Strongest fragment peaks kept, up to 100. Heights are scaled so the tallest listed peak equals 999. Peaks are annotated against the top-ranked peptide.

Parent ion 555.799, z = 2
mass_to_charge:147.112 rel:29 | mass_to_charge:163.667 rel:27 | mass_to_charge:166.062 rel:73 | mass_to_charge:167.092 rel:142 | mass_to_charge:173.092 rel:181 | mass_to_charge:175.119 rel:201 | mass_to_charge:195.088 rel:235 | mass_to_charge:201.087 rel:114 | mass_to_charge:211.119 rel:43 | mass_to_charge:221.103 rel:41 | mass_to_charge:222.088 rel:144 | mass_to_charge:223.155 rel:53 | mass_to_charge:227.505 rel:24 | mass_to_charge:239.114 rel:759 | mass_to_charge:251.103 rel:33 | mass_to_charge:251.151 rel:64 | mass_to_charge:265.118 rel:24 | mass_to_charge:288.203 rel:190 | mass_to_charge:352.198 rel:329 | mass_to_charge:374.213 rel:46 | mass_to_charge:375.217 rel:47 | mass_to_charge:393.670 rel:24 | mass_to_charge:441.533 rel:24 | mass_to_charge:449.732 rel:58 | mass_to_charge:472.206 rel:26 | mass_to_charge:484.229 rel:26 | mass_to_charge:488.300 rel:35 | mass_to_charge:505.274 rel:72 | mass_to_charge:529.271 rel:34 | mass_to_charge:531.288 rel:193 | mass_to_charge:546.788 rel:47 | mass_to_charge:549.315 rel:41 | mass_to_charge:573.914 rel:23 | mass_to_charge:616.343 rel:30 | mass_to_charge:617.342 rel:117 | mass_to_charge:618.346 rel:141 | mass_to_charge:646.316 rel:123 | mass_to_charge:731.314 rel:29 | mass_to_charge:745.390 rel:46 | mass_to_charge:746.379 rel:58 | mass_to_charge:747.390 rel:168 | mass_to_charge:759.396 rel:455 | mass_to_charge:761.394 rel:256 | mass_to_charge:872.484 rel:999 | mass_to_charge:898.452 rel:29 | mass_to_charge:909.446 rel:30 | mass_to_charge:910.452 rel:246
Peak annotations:
* 175.119 = y(1)
* 211.119 = a(2)
* 221.103 = b(2)-H2O
* 223.155 = HL-CO internal
* 239.114 = b(2)
* 251.151 = HL internal
* 288.203 = y(2)
* 352.198 = b(3)
* 472.206 = LDNE internal
* 505.274 = y(8)^2
* 531.288 = y(4)
* 546.788 = p-H2O^2
* 646.316 = y(5)
* 759.396 = y(6)
* 872.484 = y(7)
Putative peptide: THLLDNEIR (0.99)
Mods: none | Elemental formula: C47H79N15O16 | Share of listed intensity explained: 59% | Cleavages seen: 7 of 8 | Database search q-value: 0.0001 | Protein: 26S protease regulatory subunit 6A (rpt-5, O76371) | Stretches of unproven order: N6-E7

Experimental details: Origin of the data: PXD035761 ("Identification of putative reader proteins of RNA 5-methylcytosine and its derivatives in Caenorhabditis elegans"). The sample was obtained from Caenorhabditis elegans. The sample: material: whole worm lysate, RNA bait pulldown; time: gravid adult; medium: NGM plates with E. coli HB101. The protease here was trypsin. MS instrument: Q Exactive. Fragments with a clear isotope pattern were recalculated as singly charged ions.